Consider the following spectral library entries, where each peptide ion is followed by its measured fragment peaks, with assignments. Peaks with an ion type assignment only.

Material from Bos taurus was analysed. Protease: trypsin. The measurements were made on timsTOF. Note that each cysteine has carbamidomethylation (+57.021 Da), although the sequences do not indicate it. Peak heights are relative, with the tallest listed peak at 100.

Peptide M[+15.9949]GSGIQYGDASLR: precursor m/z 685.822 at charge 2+
205.0659	6	b(2)
258.1451	7	int SGI
292.0944	15	b(3)
331.1022	13	b(4)-H2O
444.1926	6	b(5)-H2O
446.2665	25	y(4)
462.2006	13	b(5)
590.2555	17	b(6)
618.3167	83	y(6)
676.8211	30	precursor-H2O^2+
677.3092	29	precursor-NH3^2+
689.3196	13	b(7)-CH4SO
781.3783	91	y(7)
891.4291	11	y(8)-H2O
892.4083	30	y(8)-NH3
909.4371	100	y(8)
1022.5109	10	y(9)
1062.5289	7	y(10)-NH3
1079.5454	26	y(10)
1166.5707	9	y(11)
1223.6038	9	y(12)
ID confidence: 0.99

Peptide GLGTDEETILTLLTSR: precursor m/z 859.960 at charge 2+
329.1802	9	b(4)
363.1965	20	y(3)
403.1418	5	int GTDE
426.1900	5	b(5)-H2O
444.2040	16	b(5)
476.2815	26	y(4)
555.2440	5	b(6)-H2O
573.2475	14	b(6)
589.3637	20	y(5)
684.2833	7	b(7)-H2O
690.4111	75	y(6)
774.9056	6	y(14)^2+
785.3265	5	b(8)-H2O
803.3410	16	b(8)
803.4958	76	y(7)
850.9514	11	precursor-H2O^2+
851.4563	32	precursor-NH3^2+
898.4105	10	b(9)-H2O
916.4207	4	b(9)
916.5760	37	y(8)
1017.6279	25	y(9)
1029.5023	9	b(10)
1130.5592	9	b(11)
1146.6633	19	y(10)
1356.7352	6	b(13)
1390.7472	4	y(12)
1530.7927	13	y(14)-H2O
1718.9059	100	precursor
ID confidence: 0.99

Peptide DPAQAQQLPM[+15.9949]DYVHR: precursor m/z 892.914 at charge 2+
213.0876	10	b(2)
312.1826	10	y(2)
412.1812	20	b(4)
455.2253	13	a(5)
483.2132	21	b(5)
611.2745	36	b(6)
672.3181	12	y(5)-NH3
721.3133	33	b(7)-H2O
739.3331	34	b(7)
852.4094	44	b(8)
869.4186	55	y(7)-CH4SO
933.4180	78	y(7)
1046.4885	26	y(8)
1302.6238	10	y(10)
1669.7943	100	y(14)
ID confidence: 0.99

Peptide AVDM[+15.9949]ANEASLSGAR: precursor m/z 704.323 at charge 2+
303.1756	20	y(3)
334.1043	7	int DM[+15.9949]A
433.1706	32	b(4)
476.2119	14	a(5)
503.2891	35	y(5)
504.2086	9	b(5)
561.7570	7	y(11)^2+
587.2684	9	y(12)-CH4SO^2+
590.3183	60	y(6)
619.2784	15	y(12)^2+
661.3549	60	y(7)
730.2657	8	b(7)-NH3
747.2903	9	b(7)
790.3978	45	y(8)
801.2969	13	b(8)-NH3
904.4417	29	y(9)
957.4551	8	y(10)-H2O
975.4761	75	y(10)
1407.6404	100	precursor
ID confidence: 0.99

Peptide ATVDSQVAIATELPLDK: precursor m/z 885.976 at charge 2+
369.1726	10	b(4)-H2O
387.1863	15	b(4)
454.2642	9	y(4)-H2O
472.2727	88	y(4)
474.2150	27	b(5)
584.2625	22	b(6)-H2O
585.3602	44	y(5)
602.2742	18	b(6)
683.3245	15	b(7)-H2O
701.3414	38	b(7)
755.3674	29	b(8)-NH3
772.3835	26	b(8)
815.4488	33	y(7)
868.4421	11	b(9)-NH3
999.5671	34	y(9)
1070.6002	100	y(10)
1169.6658	13	y(11)
ID confidence: 0.99

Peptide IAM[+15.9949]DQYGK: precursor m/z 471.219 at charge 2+
268.1669	15	b(3)-CH4SO
332.1649	6	b(3)
367.1990	9	y(3)
391.1270	7	int M[+15.9949]DQ
407.1552	11	int DQY
439.2221	13	precursor-CH4SO^2+
447.1896	5	b(4)
462.1606	12	int AM[+15.9949]DQ
495.2503	7	y(4)
558.2268	7	b(5)-NH3
610.2850	90	y(5)
693.3159	97	y(6)-CH4SO
757.3131	100	y(6)
810.3356	5	y(7)-H2O
828.3472	98	y(7)
ID confidence: 0.99